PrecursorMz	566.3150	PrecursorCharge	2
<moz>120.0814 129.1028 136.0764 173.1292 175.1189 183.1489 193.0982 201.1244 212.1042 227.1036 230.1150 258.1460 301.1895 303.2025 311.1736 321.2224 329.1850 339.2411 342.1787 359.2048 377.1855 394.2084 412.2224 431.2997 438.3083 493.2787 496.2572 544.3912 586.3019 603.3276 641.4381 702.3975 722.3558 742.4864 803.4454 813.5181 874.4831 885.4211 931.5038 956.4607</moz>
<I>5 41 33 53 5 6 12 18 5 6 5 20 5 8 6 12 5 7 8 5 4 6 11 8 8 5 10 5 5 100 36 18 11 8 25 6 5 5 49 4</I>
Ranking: {"SLGATVPFPSR": "99%"}
PTMs: none
Chemical formula: C51H82N14O15
Bond coverage: 7 of 10
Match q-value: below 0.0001
Source protein: 3-hydroxyacyl-CoA dehydrogenase type-2 (DEACI_1945, A0A8S0WY48)
Residues: 209-219
Protein's organism: Acididesulfobacillus acetoxydans
Precursor neutral mass: 1130.615 Da
What each peak is: {"imm F": 120.0814, "a2": 173.1292, "y1": 175.1189, "b2": 201.1244, "int(GAT-H2O)": 212.1042, "int(GAT)": 230.1150, "b3": 258.1460, "a4": 301.1895, "b4-H2O": 311.1736, "b4": 329.1850, "y3-NH3": 342.1787, "y3": 359.2048, "b5-H2O": 412.2224, "y5-NH3": 586.3019, "y5": 603.3276, "y6": 702.3975, "y7": 803.4454, "y8": 874.4831, "y9": 931.5038}
Apparently also in the isolation window: GYKFPEYATPIKVGK (3+), giving y3 303.2025, y4 431.2997, b4 496.2572, y6 641.4381, b6 722.3558, y7 742.4864, y8 813.5181, b7 885.4211, b8 956.4607

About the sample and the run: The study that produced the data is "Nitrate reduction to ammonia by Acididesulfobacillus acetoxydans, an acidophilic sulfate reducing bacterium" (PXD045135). Derived from Acididesulfobacillus acetoxydans. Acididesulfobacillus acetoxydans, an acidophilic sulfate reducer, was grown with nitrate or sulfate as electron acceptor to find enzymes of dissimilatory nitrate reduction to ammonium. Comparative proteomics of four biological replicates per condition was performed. Sample details: strain: DSM 29876; material: cells; medium: anoxic basal medium with glycerol and yeast extract; time: mid-exponential phase; treatment: sulfate as electron acceptor (20 mM sulfate). The digestion used trypsin. Mass spectrometer Orbitrap Exploris 480, fragmentation HCD.